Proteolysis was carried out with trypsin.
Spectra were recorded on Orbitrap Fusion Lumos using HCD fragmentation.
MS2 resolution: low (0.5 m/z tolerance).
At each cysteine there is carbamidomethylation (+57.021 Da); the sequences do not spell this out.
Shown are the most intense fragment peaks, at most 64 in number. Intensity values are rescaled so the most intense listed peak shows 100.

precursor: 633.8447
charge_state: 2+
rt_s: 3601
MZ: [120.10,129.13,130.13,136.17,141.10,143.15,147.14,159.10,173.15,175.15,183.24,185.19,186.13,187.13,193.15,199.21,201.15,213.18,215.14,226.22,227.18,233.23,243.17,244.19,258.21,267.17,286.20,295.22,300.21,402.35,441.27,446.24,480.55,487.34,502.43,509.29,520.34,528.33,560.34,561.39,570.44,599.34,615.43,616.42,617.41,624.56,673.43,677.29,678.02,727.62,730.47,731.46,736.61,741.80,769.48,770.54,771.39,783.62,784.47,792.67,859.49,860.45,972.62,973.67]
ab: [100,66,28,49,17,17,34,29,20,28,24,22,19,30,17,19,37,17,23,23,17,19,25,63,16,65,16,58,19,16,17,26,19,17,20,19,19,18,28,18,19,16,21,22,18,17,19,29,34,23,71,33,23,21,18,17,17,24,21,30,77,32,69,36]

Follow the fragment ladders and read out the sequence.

Precursor m/z = 633.8447, charge = 2+, neutral mass = 1265.675 Da.

y fragments, read from the C-terminus, starting with one water and one proton (19.018):
y1 175.15: +156.13 = R
y 560.34: +385.19 = a stretch of undetermined residues
y 673.43: +113.09 = L/I
y 730.47: +57.04 = G
y 859.49: +129.02 = E
y 972.62: +113.13 = L/I
Going from the last y ion to the whole peptide (MH+): 294.06 = tentatively F + F, or F + M(+15.99), or M + Y, or M(+15.99) + M(+15.99), order unknown

From these steps alone: [294.06]LEGL[385.19]R. Leu and Ile weigh the same, so both are written L.

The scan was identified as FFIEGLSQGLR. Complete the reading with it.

Gap 294.06 -> FF (294.137)
Gap 385.19 -> SQGL (385.196)
Calculated mass 1265.677 Da; observed 1265.675 Da.

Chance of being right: 0.99
Ions assigned: {"175.15": "y1 +R", "560.34": "y5", "673.43": "y6 +L", "730.47": "y7 +G", "859.49": "y8 +E", "972.62": "y9 +I", "295.22": "b2 +FF", "267.17": "a2", "509.29": "a4", "731.46": "y7 M+1", "860.45": "y8 M+1", "973.67": "y9 M+1"}